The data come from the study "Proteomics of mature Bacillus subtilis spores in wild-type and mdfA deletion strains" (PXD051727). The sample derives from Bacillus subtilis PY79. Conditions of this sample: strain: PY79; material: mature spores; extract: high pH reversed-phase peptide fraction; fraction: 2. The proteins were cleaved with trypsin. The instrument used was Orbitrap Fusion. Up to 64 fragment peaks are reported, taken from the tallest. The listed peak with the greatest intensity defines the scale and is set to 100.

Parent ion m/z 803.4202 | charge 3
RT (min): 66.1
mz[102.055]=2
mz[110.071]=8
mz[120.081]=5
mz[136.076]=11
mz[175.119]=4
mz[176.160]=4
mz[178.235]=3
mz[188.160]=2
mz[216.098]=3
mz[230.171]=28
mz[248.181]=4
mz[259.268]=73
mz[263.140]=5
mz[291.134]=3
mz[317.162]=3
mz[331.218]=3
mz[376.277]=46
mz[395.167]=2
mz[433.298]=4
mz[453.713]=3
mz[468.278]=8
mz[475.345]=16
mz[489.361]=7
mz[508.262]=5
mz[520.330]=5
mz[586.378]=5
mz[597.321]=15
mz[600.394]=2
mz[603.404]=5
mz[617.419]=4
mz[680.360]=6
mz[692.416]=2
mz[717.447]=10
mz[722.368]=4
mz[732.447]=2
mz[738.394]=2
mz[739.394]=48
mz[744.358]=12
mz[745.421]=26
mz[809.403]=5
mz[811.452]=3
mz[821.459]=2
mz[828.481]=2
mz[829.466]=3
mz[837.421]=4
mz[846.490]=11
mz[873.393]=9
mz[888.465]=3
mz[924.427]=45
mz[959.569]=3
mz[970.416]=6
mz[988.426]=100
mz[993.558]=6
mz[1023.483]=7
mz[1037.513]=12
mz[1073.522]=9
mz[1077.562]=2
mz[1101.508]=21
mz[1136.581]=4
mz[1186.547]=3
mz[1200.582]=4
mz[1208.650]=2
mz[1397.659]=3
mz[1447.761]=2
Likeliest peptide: [+229.1629]-THEM[+15.9949]EDLVNTFENQVK[+229.1629] (probable, 90%)
Mods: a TMT 6/10/11-plex tag on the N-terminus, oxidation on M4 and a TMT 6/10/11-plex tag on K16; Molecular formula: C98[13C]8H168N24[15N]2O35S; Theoretical neutral mass: 2407.2095 Da; Mass error: +12.1 ppm; Intensity explained: 62%; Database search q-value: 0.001; Protein: Glycerol-3-phosphate dehydrogenase [NAD(P)+] (gpsA, P46919); Protein's organism: Bacillus subtilis; Precursor neutral mass: 2407.239 Da; Residues the ladder does not order: N9-T10
Peaks accounted for: 376.277 [y1], 475.345 [y2], 603.404 [y3], 717.447 [y4], 846.490 [y5], 993.558 [y6], 1208.650 [y8], 331.218 [b1], 468.278 [b2], 597.321 [b3], 744.358 [b4], 873.393 [b5], 988.426 [b6], 1101.508 [b7], 1200.582 [b8], 586.378 [y3-NH3], 828.481 [y5-H2O], 829.466 [y5-NH3], 680.360 [b4-CH4SO], 809.403 [b5-CH4SO], 924.427 [b6-CH4SO], 970.416 [b6-H2O], 1037.513 [b7-CH4SO], 1136.581 [b8-CH4SO], 1397.659 [b10-H2O], 1073.522 [a7], 216.098 [internal NT], 102.055 [immonium E], 110.071 [immonium H], 120.081 [immonium F], 230.171 [tag ion]